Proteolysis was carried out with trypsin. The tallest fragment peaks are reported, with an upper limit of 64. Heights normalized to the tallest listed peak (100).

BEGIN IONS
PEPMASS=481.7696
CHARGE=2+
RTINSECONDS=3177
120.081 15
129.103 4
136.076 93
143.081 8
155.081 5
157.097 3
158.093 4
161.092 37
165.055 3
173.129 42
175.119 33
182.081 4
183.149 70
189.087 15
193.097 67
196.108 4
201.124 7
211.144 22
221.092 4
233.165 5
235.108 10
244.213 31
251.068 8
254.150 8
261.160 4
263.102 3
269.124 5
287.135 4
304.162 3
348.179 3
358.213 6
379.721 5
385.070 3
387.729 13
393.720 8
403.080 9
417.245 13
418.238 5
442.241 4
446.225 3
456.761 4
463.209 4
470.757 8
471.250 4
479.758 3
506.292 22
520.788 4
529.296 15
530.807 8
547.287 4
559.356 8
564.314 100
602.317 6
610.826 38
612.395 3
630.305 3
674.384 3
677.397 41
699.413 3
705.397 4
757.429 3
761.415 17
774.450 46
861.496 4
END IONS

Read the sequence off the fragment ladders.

Neutral mass 961.525 Da (precursor m/z 481.7696, 2+).

The y ions, taken from the C-terminus, build up from water plus a proton (19.018):
y1 175.119: +156.101 = R
y2 304.162: +129.043 = E
y3 417.245: +113.083 = L/I
y4 564.314: +147.069 = F
y5 677.397: +113.083 = L/I
y6 774.450: +97.053 = P
Gap between the last y ion and the whole peptide (MH+): 188.08 = perhaps G + M, or S + T (order unknown)

These singly charged ions give only part of the sequence: (188.08 Da)PLFLER. L is written for L/I.

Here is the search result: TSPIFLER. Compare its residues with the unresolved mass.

188.08 = TS (calculated 188.080)
Its calculated mass is 961.523 Da, and the precursor gives 961.525.

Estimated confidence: very high
Matched peaks: 120.081 -> Imm-F, 158.093 -> y1-NH3, 161.092 -> a2, 175.119 -> y1, 189.087 -> b2, 287.135 -> y2-NH3, 304.162 -> y2, 358.213 -> int(PIF), 387.729 -> y6^2, 417.245 -> y3, 547.287 -> y4-NH3, 564.314 -> y4, 677.397 -> y5, 757.429 -> y6-NH3, 774.450 -> y6